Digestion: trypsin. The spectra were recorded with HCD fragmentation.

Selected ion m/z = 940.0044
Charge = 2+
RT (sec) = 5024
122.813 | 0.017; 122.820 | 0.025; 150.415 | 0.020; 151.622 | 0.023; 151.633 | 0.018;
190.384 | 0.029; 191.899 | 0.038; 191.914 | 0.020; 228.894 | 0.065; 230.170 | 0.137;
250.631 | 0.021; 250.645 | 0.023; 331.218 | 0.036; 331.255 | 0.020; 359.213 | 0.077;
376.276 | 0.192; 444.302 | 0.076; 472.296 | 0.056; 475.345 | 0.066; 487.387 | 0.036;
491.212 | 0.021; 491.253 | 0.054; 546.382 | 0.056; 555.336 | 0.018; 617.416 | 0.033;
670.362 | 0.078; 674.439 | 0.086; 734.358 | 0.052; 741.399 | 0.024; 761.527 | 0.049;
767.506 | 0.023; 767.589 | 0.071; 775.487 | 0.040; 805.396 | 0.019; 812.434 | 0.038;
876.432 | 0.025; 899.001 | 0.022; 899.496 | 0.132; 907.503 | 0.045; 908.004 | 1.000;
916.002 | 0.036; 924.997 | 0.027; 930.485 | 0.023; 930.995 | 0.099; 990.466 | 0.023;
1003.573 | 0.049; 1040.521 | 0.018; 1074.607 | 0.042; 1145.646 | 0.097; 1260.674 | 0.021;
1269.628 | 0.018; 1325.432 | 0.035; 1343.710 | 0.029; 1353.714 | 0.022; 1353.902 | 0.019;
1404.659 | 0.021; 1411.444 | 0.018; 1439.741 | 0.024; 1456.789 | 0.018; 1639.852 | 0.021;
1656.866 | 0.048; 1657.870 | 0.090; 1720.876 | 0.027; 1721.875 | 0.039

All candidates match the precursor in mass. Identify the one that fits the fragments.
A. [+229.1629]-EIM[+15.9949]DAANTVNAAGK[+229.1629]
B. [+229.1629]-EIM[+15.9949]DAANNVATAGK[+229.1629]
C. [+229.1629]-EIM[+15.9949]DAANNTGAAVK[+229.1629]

C
Looking at matched b and y ions, we get 11 for A, 12 for B and 17 for C.

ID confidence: secure, 99%
Fragment matches:
230.17,cleaved tag
331.22,a1
359.21,b1
376.28,y1
444.30,a2
472.30,b2
475.35,y2
546.38,y3
555.34,b3-CH4SO
617.42,y4
670.36,b4-CH4SO
674.44,y5
734.36,b4
741.40,b5-CH4SO
775.49,y6
805.40,b5
812.43,b6-CH4SO
876.43,b6
908.00,prec-CH4SO++
931.00,prec-H2O++
990.47,b7
1003.57,y8
1040.52,b8-CH4SO
1074.61,y9
1145.65,y10
1260.67,y11
1269.63,b11-CH4SO
1343.71,y12-CH4SO
1404.66,b12
1456.79,y13-CH4SO